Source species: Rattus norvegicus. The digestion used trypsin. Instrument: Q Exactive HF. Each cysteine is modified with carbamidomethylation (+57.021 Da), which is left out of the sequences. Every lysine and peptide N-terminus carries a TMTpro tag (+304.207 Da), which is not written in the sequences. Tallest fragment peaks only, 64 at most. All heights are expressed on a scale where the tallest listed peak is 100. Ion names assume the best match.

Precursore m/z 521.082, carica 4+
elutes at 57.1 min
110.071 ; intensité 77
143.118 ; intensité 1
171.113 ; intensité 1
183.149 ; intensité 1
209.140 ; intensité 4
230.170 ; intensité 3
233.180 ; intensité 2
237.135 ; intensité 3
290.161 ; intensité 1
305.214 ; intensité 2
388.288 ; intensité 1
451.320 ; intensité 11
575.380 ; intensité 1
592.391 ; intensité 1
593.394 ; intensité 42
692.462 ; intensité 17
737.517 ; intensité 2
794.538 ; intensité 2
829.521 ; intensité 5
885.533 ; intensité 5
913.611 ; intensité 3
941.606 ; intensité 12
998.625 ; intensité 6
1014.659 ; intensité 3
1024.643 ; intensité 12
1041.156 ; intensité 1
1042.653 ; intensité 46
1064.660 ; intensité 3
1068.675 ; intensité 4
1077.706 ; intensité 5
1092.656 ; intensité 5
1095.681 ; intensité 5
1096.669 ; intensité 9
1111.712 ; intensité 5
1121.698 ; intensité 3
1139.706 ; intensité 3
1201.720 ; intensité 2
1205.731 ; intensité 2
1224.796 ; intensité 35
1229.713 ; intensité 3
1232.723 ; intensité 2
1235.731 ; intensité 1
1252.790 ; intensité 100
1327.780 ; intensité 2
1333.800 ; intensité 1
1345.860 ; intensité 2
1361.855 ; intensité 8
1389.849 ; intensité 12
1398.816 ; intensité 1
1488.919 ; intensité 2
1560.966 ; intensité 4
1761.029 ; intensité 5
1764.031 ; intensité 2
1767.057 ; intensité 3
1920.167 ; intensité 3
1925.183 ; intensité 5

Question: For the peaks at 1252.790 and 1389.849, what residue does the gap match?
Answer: That is a gap of 137.059, so it matches histidine (H) (residue mass 137.059).

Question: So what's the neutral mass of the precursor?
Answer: In daltons, 2080.299, from (m/z − 1.00728) × 4.

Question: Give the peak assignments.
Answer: 110.071 = imm H, 143.118 = int(VA-CO), 171.113 = int(VA), 209.140 = int(HV-CO), 237.135 = int(HV), 305.214 = whole tag, 451.320 = y1+, 575.380 = y3-H2O+, 593.394 = y3+, 692.462 = y4+, 737.517 = b1+, 794.538 = b2+, 829.521 = y5+, 913.611 = a3+, 941.606 = b3+, 1014.659 = a4+, 1024.643 = b4-H2O+, 1041.156 = p++, 1042.653 = b4+, 1111.712 = a5+, 1121.698 = b5-H2O+, 1139.706 = b5+, 1224.796 = a6+, 1252.790 = b6+, 1327.780 = y10-NH3+, 1361.855 = a7+, 1389.849 = b7+, 1488.919 = b8+

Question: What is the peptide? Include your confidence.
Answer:
* KGFTPLHVAAK	confident

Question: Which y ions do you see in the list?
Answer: y1, y3, y4 and y5.

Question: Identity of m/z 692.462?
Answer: m/z 692.462 corresponds to y4+, i.e. the last 4 residues (VAAK), charge 1+.